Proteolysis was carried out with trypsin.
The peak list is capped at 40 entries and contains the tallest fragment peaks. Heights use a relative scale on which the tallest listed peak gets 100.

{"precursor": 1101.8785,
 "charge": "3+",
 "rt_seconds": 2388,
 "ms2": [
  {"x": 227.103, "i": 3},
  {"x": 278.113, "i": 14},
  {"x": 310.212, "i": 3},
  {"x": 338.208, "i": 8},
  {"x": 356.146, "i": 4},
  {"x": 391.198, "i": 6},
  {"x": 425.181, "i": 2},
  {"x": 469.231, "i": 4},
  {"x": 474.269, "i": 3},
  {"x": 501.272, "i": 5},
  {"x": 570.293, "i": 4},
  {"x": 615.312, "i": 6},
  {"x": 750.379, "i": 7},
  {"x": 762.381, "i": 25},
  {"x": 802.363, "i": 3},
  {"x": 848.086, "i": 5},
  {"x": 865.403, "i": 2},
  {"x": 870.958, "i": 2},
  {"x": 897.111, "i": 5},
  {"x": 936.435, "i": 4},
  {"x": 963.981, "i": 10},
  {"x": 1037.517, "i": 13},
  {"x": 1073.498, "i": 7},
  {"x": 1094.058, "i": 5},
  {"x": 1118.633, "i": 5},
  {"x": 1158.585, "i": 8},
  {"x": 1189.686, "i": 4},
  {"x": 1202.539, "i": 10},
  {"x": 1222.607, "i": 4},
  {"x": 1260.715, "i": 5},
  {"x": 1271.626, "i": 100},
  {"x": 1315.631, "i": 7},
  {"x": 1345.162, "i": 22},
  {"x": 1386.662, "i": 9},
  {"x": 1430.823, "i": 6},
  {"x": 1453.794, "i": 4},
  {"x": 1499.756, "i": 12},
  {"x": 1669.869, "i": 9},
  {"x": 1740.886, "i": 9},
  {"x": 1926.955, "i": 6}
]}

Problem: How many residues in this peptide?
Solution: Length: 29 residues.

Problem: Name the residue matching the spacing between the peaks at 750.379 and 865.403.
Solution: Here the gap is 115.024, a match for aspartate (D) with its residue mass of 115.027.

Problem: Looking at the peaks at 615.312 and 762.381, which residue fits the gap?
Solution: The peaks are 147.069 apart, matching phenylalanine (F) with residue mass 147.068.

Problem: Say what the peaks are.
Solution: 474.269 [y4] | 750.379 [y6 +FE] | 865.403 [y7 +D] | 936.435 [y8 +A] | 1073.498 [y9 +H] | 1202.539 [y10 +E] | 1315.631 [y11 +I] | 1386.662 [y12 +A] | 1499.756 [y13 +L] | 1669.869 [y15 +GI] | 1740.886 [y16 +A] | 870.958 [y16++] | 1926.955 [y18 +AD] | 963.981 [y18++] | 1037.517 [y19++ +F] | 1094.058 [y20++ +L] | 1158.585 [y21++ +E] | 1271.626 [y23++ +PE] | 1345.162 [y24++ +F] | 338.208 [b3 +[-17.0265]-QLI] | 501.272 [b4 +Y] | 615.312 [b5 +N] | 762.381 [b6 +F] | 310.212 [a3] | 227.103 [int(PE)] | 278.113 [int(YN)] | 356.146 [int(PEE)] | 391.198 [int(IYN)] | 425.181 [int(YNF)] | 469.231 [int(PEEL)]

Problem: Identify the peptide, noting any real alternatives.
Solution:
* [-17.0265]-QLIYNFPEELFADAGILAIEHADFEGIER [99%]